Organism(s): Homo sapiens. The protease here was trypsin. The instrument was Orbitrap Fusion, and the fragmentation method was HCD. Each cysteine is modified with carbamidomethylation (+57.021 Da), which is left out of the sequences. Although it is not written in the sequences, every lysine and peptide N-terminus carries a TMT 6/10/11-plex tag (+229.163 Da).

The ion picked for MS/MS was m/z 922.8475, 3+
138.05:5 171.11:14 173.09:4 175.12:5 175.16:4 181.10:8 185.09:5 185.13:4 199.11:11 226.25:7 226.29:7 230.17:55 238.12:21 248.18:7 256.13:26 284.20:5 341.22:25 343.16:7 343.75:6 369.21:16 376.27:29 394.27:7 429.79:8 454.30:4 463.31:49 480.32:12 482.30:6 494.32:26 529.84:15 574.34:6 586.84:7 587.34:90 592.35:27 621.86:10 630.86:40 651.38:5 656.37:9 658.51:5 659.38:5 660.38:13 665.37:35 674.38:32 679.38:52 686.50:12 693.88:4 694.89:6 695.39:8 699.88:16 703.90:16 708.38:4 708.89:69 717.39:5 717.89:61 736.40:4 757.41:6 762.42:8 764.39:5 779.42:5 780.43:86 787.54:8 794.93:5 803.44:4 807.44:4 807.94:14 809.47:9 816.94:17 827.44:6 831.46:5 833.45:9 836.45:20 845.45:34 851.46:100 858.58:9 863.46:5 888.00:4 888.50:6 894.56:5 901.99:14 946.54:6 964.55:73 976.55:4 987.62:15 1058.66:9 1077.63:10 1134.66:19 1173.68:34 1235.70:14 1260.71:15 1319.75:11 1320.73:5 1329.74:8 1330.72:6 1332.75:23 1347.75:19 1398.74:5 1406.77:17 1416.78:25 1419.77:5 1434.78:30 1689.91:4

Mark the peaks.
376.27 y1, 463.31 y2, 592.35 y3, 679.38 y4, 780.43 y5, 851.46 y6, 964.55 y7, 1077.63 y8, 1134.66 y9, 1235.70 y10, 1332.75 y11, 1419.77 y12, 686.50 b2, 343.75 b2 2+, 787.54 b3, 394.27 b3 2+, 858.58 b4, 429.79 b4 2+, 987.62 b5, 494.32 b5 2+, 1058.66 b6, 529.84 b6 2+, 1173.68 b7, 587.34 b7 2+, 1260.71 b8, 630.86 b8 2+, 1347.75 b9, 674.38 b9 2+, 1434.78 b10, 717.89 b10 2+, 816.94 b12 2+, 1689.91 b13, 845.45 b13 2+, 901.99 b14 2+, 574.34 y3-H2O, 762.42 y5-H2O, 833.45 y6-H2O, 946.54 y7-H2O, 621.86 b8-H2O 2+, 1329.74 b9-H2O, 1330.72 b9-NH3, 665.37 b9-H2O 2+, 1416.78 b10-H2O, 708.89 b10-H2O 2+, 757.41 b11-H2O 2+, 807.94 b12-H2O 2+, 836.45 b13-H2O 2+, 1319.75 a9, 171.11 GI internal, 173.09 TA internal, 181.10 PT-H2O internal, 185.09 SP internal, 185.13 LA internal, 199.11 PT internal, 238.12 PTG-H2O internal, 256.13 PTG internal, 284.20 GIL internal, 343.16 SPTG internal, 369.21 PTGI internal, 482.30 PTGIL internal, 230.17 intact tag

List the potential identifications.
{"KVTAEADSSSPTGILATSESK": "99%"}